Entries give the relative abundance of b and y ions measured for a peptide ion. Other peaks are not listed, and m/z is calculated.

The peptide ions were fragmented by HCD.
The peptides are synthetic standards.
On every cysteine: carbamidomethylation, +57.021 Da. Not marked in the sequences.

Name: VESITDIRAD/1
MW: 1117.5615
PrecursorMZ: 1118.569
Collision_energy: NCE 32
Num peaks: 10
229.118 25 b2+
316.150 61 b3+
361.183 73 y3+
474.267 999 y4+
589.294 32 y5+
645.309 51 b6+
758.393 22 b7+
890.458 145 y8+
914.494 142 b8+
985.531 55 b9+

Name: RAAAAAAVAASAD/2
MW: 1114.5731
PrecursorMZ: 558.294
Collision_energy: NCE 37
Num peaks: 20
134.045 87 y1+
205.082 174 y2+
256.651 41 b6++
292.114 55 y3+
292.169 337 b7++
341.703 490 b8++
363.151 16 y4+
370.220 8 b4+
377.222 194 b9++
412.741 11 b10++
434.188 8 y5+
441.257 22 b5+
456.257 8 b11++
512.294 164 b6+
583.331 999 b7+
675.331 3 y8+
682.399 582 b8+
753.437 254 b9+
824.474 120 b10+
911.506 57 b11+

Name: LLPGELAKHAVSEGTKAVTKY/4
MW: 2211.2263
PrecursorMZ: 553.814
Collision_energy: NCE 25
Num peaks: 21
182.081 68 y1+
227.175 113 b2+
310.176 7 y2+
411.224 6 y3+
434.250 10 y8++
464.249 20 y13+++
510.292 3 y4+
542.288 5 y10++
568.321 6 y16+++
591.822 8 y11++
611.335 6 y17+++
627.340 11 y12++
630.342 37 y18+++
662.693 999 y19+++
695.870 13 y13++
700.388 15 y20+++
759.917 4 y14++
851.978 4 y16++
916.499 3 y17++
945.010 4 y18++
1083.568 5 y10+

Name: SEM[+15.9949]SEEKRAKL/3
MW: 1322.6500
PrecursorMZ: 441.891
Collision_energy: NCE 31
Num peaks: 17
132.102 93 y1+
217.082 558 b2+
260.197 62 y2+
308.219 136 y5++
331.234 27 y3+
364.117 102 b3+
372.740 161 y6++
437.261 123 y7++
480.777 837 y8++
487.335 141 y4+
554.295 999 y9++
596.785 38 b10++
615.430 267 y5+
618.816 146 y10++
744.473 304 y6+
873.515 176 y7+
960.547 163 y8+

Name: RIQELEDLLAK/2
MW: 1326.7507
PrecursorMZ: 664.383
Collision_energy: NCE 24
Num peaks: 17
147.113 487 y1+
218.150 679 y2+
331.234 203 y3+
442.727 115 b7++
444.318 614 y4+
499.269 321 b8++
527.294 87 b4+
555.811 182 b9++
559.345 94 y5+
591.330 80 b10++
640.378 51 b5+
769.420 113 b6+
801.472 60 y7+
884.447 999 b7+
997.531 713 b8+
1110.615 693 b9+
1181.652 635 b10+

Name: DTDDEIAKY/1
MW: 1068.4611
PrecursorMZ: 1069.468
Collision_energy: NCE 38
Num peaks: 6
217.082 999 b2+
310.176 364 y2+
332.109 673 b3+
381.213 146 y3+
447.136 892 b4+
576.178 644 b5+

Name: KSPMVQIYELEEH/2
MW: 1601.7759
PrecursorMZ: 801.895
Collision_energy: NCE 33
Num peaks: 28
156.077 999 y1+
216.134 103 b2+
285.119 294 y2+
313.187 11 b3+
392.723 8 b7++
414.162 186 y3+
444.228 23 b4+
474.255 7 b8++
527.246 191 y4+
538.776 7 b9++
595.318 8 b10++
656.289 115 y5+
671.354 36 b6+
694.332 238 y11++
737.848 29 y12++
784.439 56 b7+
819.352 286 y6+
932.436 157 y7+
947.502 20 b8+
1060.495 117 y8+
1076.544 45 b9+
1159.563 121 y9+
1189.629 23 b10+
1290.604 37 y10+
1318.671 19 b11+
1387.656 46 y11+
1447.714 8 b12+
1474.688 7 y12+

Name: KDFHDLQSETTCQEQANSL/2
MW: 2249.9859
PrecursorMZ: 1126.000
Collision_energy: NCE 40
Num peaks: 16
110.071 619 immonium H
132.102 104 y1+
219.134 391 y2+
244.129 238 b2+
333.177 83 y3+
391.198 224 b3+
528.257 761 b4+
550.754 156 b9++
601.278 70 b10++
643.283 999 b5+
756.367 754 b6+
884.426 579 b7+
971.458 165 b8+
1100.501 318 b9+
1201.548 132 b10+
1302.596 73 b11+